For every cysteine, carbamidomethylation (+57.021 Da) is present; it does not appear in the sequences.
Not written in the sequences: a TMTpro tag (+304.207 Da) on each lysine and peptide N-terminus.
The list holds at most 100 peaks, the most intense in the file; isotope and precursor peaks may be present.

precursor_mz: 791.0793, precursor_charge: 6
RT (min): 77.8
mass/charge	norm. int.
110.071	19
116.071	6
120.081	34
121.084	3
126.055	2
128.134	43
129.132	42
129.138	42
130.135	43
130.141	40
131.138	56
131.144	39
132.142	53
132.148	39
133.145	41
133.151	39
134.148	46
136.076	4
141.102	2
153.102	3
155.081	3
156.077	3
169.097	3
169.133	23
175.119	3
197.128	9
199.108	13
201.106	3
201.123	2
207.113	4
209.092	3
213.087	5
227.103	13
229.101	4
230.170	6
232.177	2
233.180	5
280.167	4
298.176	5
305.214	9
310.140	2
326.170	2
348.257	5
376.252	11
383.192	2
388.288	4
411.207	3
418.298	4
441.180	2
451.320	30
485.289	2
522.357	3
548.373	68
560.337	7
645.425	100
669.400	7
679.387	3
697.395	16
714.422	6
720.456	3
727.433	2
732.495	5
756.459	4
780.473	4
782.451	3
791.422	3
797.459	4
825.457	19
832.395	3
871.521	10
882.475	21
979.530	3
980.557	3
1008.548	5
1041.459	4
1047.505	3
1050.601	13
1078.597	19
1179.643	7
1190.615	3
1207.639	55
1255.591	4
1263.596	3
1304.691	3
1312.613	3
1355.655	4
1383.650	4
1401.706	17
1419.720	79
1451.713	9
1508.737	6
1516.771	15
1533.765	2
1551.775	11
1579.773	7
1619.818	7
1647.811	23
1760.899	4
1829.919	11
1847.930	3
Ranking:
* APSHQGPVEPDPMLSFTPVTLQSRPEPSSGDGAPVPEPPK (90%)
Chemical formula: C198[13C]14H332N50[15N]4O66S
Calculated monoisotopic mass: 4740.4355 Da
Error: -0.7 ppm
Share of listed intensity explained: 89%
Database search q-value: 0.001
Taxon: Rattus norvegicus
Residues whose order the peaks leave open: P2-S3, F16-V35, P36-E37
Fragment matches:
110.071 → immonium H
120.081 → immonium F
121.084 → immonium F isotope
128.134 → reporter
129.132 → reporter
129.138 → reporter
130.135 → reporter
130.141 → reporter
131.138 → reporter
131.144 → reporter
132.142 → reporter
132.148 → reporter
133.145 → reporter
133.151 → reporter
134.148 → reporter
141.102 → int. AP-CO
155.081 → int. GP
169.097 → int. AP
169.133 → int. PV-CO
197.128 → int. PV
199.108 → int. TP
201.106 → int. PM-CO
201.123 → int. LS
209.092 → int. EP-H2O
213.087 → int. PD
227.103 → int. EP
229.101 → int. PM
280.167 → int. TPV-H2O
298.176 → int. TPV
305.214 → cleaved tag
310.140 → int. PDP
326.170 → int. PVE
348.257 → a1
376.252 → b1
383.192 → int. GPVE
441.180 → int. PDPM
451.320 → y1
548.373 → y2
560.337 → b3
645.425 → y3
669.400 → a4
679.387 → b4-H2O
697.395 → b4
756.459 → y4-H2O
797.459 → a5
825.457 → b5
871.521 → y5
882.475 → b6
979.530 → b7
1050.601 → a8
1078.597 → b8
1179.643 → a9
1190.615 → b9-NH3
1207.639 → b9
1304.691 → b10
1401.706 → b11-H2O
1419.720 → b11
1516.771 → b12
1619.818 → a13
1647.811 → b13
1760.899 → b14
1829.919 → b15-H2O
1847.930 → b15

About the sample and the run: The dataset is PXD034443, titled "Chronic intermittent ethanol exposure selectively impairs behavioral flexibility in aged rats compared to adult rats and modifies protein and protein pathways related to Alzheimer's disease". The sample under study is from Rattus norvegicus. Experimental condition: material: hippocampus; time: aged (70 weeks old at start); tmt mix: ethanol gavage and water gavage rats; fraction: 22. Proteolysis was carried out with trypsin. The instrument in this experiment was Q Exactive HF.